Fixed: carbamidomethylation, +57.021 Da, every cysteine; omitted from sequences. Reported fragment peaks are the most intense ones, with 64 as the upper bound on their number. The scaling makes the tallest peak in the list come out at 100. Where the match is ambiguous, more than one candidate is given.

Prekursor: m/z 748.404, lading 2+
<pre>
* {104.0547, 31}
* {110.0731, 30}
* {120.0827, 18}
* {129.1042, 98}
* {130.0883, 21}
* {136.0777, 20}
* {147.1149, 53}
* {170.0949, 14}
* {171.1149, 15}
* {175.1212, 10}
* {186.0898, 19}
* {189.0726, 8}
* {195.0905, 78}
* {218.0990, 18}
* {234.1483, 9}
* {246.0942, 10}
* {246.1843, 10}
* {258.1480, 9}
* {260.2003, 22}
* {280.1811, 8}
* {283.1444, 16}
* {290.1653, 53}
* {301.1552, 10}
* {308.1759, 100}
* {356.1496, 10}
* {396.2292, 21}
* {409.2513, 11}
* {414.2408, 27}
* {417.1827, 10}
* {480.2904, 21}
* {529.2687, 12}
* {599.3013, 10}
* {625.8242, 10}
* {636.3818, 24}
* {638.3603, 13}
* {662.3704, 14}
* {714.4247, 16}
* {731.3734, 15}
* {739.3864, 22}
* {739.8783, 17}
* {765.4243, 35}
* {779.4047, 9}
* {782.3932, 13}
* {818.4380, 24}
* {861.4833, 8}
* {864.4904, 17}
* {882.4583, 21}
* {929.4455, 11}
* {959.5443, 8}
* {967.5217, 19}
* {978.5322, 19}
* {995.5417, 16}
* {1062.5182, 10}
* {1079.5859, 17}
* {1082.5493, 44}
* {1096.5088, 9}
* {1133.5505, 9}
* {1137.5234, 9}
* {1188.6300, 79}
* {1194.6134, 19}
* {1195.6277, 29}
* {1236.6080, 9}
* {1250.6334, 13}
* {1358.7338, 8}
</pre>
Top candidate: HGIPTEFPEEVLK
Confidence: 99%
Other candidates: n/a
Mods: none
Share of listed intensity explained: 44%
Cleavages seen: 7 of 12
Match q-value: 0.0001
Protein: Ribonuclease R (rnr, A0A5F0MHQ2)
Position in protein: 232-244
Species: Carnobacterium divergens
Precursor neutral mass: 1494.793 Da
Assigned peaks: b3 308.1759; y1-H2O 129.1042; y10 1188.6300; b2 195.0905; b3-H2O 290.1653; y1 147.1149; imm. H 110.0731; y2 260.2003; y1-NH3 130.0883; imm. F 120.0827; b7 782.3932; PEE internal 356.1496; b11 1236.6080; a3 280.1811; y12 1358.7338; y7 861.4833

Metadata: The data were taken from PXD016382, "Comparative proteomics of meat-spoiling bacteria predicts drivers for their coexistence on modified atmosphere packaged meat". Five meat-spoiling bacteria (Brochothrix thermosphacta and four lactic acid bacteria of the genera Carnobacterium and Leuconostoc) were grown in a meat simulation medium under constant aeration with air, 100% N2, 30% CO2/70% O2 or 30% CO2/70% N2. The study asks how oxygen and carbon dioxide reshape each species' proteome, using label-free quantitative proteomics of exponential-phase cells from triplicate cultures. Sample conditions: material: bacterial cells; medium: meat simulation medium; time: exponential growth phase. The proteins had been digested by trypsin. Instrument = Q Exactive HF-X; fragmentation = HCD.